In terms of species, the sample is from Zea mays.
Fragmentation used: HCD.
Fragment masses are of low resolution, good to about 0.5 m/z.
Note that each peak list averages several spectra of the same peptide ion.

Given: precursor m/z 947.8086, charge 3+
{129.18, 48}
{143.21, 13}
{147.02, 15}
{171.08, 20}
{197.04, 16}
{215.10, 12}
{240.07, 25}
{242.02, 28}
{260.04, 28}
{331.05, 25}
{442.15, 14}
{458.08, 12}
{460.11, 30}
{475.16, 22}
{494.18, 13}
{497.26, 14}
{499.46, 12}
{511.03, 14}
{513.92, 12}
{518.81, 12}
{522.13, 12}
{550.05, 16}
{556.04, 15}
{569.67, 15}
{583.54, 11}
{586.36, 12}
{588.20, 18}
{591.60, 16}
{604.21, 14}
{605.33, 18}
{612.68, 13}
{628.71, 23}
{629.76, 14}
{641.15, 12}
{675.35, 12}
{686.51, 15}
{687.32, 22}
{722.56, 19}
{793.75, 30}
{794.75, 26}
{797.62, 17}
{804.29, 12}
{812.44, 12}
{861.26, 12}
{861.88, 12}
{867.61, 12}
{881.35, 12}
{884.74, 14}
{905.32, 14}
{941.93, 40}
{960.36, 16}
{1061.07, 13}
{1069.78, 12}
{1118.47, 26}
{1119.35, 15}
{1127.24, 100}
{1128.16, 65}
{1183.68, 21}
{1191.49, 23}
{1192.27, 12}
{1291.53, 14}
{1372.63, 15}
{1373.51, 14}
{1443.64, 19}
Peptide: STAAEKPVENATVVAHEN[Deamidated]STTVENTLK
Confidence in the match: weak
Not ruled out: STAAEKPVEN[Deamidated]ATVVAHENSTTVENTLK, weak
Fragment annotation for the first candidate: [(147.02, "y1"), (171.08, "b2-H2O"), (242.02, "b3-H2O or y2-H2O"), (260.04, "b3 or y2"), (331.05, "b4"), (442.15, "b5-H2O"), (460.11, "b5"), (475.16, "y4"), (588.20, "b6"), (604.21, "y5"), (804.29, "y7"), (905.32, "y8"), (941.93, "precursor-H2O³⁺"), (1061.07, "b21-H2O²⁺"), (1118.47, "y21-H2O²⁺"), (1127.24, "y21²⁺"), (1191.49, "y22²⁺"), (1291.53, "y24²⁺ or b25²⁺")]